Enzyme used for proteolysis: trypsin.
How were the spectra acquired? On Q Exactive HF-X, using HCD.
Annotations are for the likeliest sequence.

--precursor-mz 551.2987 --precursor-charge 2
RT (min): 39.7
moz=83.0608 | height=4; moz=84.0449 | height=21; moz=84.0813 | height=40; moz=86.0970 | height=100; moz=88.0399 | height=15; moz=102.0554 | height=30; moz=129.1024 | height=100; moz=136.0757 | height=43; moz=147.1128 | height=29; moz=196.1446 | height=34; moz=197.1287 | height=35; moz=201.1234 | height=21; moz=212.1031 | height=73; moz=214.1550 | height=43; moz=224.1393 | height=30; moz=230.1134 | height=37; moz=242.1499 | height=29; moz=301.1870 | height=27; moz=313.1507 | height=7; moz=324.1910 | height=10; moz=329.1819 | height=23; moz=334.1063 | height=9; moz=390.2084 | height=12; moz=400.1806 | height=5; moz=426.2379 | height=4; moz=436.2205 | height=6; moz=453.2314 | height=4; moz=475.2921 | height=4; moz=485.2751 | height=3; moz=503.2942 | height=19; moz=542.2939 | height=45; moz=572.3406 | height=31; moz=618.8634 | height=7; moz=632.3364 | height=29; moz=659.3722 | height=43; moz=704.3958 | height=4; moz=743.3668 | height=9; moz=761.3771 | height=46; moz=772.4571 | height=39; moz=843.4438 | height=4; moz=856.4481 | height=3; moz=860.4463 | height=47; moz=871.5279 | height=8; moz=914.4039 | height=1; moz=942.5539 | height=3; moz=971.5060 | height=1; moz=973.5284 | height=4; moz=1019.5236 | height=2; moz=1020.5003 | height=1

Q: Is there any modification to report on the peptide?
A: Modifications to report: none.

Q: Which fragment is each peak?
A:
y3 +QSR: 390.2084
y4 +L: 503.2942
y5 +E: 632.3364
y6 +E: 761.3771
y7 +V: 860.4463
y8 +L: 973.5284
b2 +QL: 242.1499
y6-H2O: 743.3668
b2-H2O: 224.1393
b3-NH3: 324.1910
b4-NH3: 453.2314
a2: 214.1550
precursor-H2O++: 542.2939
imm(E-H2O): 84.0449
imm(L/I): 86.0970
imm(E): 102.0554

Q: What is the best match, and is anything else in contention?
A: QLVEELQSR, probability 0.99
Probable second peptide in the scan: ASAVISPSQLK (2+, m/z 550.82): y1 147.1128, b3 230.1134, b4 329.1819, y5 572.3406, y6 659.3722, y7 772.4571, y8 871.5279